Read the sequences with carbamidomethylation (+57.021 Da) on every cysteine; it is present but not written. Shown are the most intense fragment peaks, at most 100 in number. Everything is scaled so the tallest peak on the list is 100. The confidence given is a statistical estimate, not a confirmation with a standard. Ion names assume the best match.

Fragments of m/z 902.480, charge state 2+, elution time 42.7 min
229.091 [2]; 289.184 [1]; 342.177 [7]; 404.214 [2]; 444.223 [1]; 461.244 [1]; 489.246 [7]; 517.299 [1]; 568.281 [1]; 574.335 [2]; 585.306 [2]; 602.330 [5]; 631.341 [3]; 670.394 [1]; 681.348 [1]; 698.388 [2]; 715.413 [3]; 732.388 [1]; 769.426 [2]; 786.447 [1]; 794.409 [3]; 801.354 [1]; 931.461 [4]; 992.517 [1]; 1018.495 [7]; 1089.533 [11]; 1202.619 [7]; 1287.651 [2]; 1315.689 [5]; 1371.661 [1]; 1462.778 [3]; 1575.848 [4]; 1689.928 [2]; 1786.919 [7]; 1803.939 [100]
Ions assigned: y3 +AAK (289.184); y4 +D (404.214); y5 +I (517.299); y6 +N (631.341); y7 +Y (794.409); y8 +H (931.461); y9 +S (1018.495); y10 +A (1089.533); y11 +L (1202.619); y12 +L (1315.689); y13 +F (1462.778); y14 +L (1575.848); b2 +NN (229.091); b3 +L (342.177); b4 +F (489.246); b5 +L (602.330); b6 +L (715.413); b7 +A (786.447); b11 (1287.651); b5-NH3 (585.306); b6-NH3 (698.388); b7-NH3 (769.426); b9-H2O (992.517); a5 (574.335); p (1803.939)
Candidates, best first:
* NNLFLLASHYNIDAAK (prob. 99%)
Chemical formula: C82H126N22O24
Explained intensity: 91%
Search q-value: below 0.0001
Observed mass: 1802.945 Da

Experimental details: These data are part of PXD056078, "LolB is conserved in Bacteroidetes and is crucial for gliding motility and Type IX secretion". The sample comes from Flavobacterium johnsoniae. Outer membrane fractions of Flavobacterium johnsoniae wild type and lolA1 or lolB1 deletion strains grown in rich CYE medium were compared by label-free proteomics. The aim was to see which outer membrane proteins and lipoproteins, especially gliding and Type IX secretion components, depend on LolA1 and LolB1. Protease used: trypsin. Spectra from timsTOF Pro.